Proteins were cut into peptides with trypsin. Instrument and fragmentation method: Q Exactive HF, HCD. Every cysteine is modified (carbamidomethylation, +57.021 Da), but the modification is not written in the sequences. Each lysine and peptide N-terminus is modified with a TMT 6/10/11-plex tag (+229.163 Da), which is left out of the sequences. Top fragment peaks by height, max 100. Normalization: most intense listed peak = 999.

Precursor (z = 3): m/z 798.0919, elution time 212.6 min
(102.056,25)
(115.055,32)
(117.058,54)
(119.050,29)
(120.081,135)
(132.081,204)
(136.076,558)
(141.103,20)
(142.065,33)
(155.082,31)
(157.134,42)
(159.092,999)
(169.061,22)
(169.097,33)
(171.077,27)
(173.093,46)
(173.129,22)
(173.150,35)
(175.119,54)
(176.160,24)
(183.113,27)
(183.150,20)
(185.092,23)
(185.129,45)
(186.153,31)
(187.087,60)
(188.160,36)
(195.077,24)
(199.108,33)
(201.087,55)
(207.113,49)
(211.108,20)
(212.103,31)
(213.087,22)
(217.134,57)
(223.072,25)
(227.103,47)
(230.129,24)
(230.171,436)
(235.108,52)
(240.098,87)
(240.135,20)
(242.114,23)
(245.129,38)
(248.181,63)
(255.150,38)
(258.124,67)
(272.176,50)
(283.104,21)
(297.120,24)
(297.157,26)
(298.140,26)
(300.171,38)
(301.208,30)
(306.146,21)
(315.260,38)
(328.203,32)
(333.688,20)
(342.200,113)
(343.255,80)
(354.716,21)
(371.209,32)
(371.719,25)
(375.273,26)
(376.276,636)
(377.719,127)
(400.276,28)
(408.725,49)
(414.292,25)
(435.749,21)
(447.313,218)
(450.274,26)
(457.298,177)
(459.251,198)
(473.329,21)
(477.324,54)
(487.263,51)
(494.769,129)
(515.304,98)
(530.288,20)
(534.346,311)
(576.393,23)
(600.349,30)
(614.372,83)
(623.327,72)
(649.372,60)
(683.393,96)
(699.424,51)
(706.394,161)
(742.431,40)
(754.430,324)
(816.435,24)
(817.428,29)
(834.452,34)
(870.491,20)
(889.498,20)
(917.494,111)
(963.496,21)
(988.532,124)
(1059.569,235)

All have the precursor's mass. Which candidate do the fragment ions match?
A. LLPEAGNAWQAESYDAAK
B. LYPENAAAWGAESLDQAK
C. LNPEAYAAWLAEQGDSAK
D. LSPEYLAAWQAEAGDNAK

Option C: LNPEAYAAWLAEQGDSAK.

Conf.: 99%
Labelled peaks:
y1	376.276
y2	447.313
y3	534.346
y4	649.372
y5	706.394
y6	834.452
y7	963.496
b1	343.255
b2	457.298
b4	683.393
b5	754.430
b6	917.494
b7	988.532
b8	1059.569
y6-H2O	816.435
y6-NH3	817.428
y6-H2O^2+	408.725
a1	315.260
a6	889.498
int LA-CO	157.134
int EA-CO	173.093
int LA	185.129
int PE-CO	199.108
int EA	201.087
int AY-CO	207.113
int NP	212.103
int PE	227.103
int AW-CO	230.129
int AY	235.108
int AW	258.124
int WL-CO	272.176
int PEA	298.140
int WL	300.171
int AYA	306.146
int AWL	371.209
imm. E	102.056
imm. Y	136.076
imm. W	159.092
intact tag	230.171